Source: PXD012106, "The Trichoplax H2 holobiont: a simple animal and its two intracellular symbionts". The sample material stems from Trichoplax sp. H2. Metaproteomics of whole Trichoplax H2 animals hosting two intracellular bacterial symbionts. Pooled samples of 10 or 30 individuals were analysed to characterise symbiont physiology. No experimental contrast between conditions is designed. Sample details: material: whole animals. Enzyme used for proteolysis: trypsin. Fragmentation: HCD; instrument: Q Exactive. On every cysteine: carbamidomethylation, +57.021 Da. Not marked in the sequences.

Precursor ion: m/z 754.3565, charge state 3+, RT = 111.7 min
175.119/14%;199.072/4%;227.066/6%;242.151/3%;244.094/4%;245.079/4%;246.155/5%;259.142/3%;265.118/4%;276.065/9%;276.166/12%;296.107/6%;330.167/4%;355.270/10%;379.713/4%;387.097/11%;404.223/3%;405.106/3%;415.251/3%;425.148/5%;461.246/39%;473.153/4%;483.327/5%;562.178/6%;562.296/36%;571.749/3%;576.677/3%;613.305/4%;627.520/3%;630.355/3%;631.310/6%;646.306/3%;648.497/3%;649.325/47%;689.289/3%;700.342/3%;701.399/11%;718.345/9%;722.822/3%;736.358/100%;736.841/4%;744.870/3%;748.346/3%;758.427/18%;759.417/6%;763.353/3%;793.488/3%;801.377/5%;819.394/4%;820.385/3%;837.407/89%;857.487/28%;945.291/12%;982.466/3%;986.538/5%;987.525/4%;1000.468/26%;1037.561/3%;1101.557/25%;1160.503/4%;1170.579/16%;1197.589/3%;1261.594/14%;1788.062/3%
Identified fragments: {"175.119": "y1", "227.066": "internal ED-H2O", "242.151": "internal LQ", "245.079": "internal ED", "259.142": "y2-NH3", "265.118": "internal YT", "276.065": "internal DC", "276.166": "y2", "355.270": "b3", "379.713": "b7(2+)", "387.097": "internal EDC-H2O", "404.223": "y3", "405.106": "internal EDC", "425.148": "internal CYT", "461.246": "y4", "483.327": "b4", "562.296": "y5", "571.749": "y10-H2O(2+)", "630.355": "b5", "649.325": "y6", "701.399": "b6", "718.345": "y7-H2O", "736.358": "y7", "748.346": "precursor-H2O(3+)", "758.427": "b7", "763.353": "b13(2+)", "793.488": "b8-CH4SO", "819.394": "y8-H2O", "820.385": "y8-NH3", "837.407": "y8", "857.487": "b8", "982.466": "y9-H2O", "986.538": "b9", "1000.468": "y9", "1037.561": "b10-CH4SO", "1101.557": "b10", "1160.503": "y10", "1197.589": "b11-CH4SO", "1261.594": "b11"}
Peptide call: KLLQM(ox)AGVEDCYTSSTGQTR
Assignment confidence: 99%
Modified residues: oxidation on M5 | Formula: C92H153N27O35S2 | Precursor mass error: +0.6 ppm | Bond coverage: 17 of 19 | Protein: Small ribosomal subunit protein uS5 (TRIADDRAFT_37229, B3RPU7) | Location: 201-220 | Stretches of unproven order: K1-L3